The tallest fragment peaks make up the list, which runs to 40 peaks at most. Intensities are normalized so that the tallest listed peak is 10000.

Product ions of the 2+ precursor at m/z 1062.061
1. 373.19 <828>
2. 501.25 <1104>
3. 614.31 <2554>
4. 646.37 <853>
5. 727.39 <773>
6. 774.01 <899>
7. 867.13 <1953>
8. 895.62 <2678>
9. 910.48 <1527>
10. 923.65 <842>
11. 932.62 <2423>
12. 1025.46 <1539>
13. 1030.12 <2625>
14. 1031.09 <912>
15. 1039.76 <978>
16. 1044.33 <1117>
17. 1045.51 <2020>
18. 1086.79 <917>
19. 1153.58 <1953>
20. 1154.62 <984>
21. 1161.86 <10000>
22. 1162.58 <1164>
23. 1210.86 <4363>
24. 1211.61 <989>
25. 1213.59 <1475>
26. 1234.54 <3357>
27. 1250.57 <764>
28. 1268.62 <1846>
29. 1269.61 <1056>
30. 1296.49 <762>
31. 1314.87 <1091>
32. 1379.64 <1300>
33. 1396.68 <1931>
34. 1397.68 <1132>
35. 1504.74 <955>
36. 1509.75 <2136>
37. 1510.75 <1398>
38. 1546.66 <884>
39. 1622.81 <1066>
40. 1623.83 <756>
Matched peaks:
y_5 646.37
y_7 910.48
y_8 1025.46
y_9 1153.58
y_10 1268.62
y_11 1396.68
y_12 1509.75
y_13 1622.81
b_4 501.25
b_5 614.31
b_6 727.39
b_10 1213.59
y_10-H2O 1250.57
y_11-NH3 1379.64
b_11-H2O 1296.49
b_13-H2O 1546.66
b_3 or y_3 373.19
y_14-H2O++ or b_14-H2O++ 867.13
y_15-H2O++ or b_15-H2O++ 923.65
y_15++ or b_15++ 932.62
y_9 13C 1154.62
y_10 13C 1269.61
y_11 13C 1397.68
y_12 13C 1510.75
y_13 13C 1623.83
Proposed sequence: AM[+57.0215]LQLLQDKDTYSWLLK (about even, 40%); else [+57.0215]-AMLQLLQDKDTYSWLLK (less likely, 30%)
The doubt is over which residue is modified.

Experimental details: The sample comes from Homo sapiens. Recorded for this sample: strain: 293T; material: cell lysate; extract: streptavidin affinity purification. Proteins were digested with trypsin. MS used: LTQ Orbitrap Velos. MS2 resolution: low (0.5 m/z tolerance).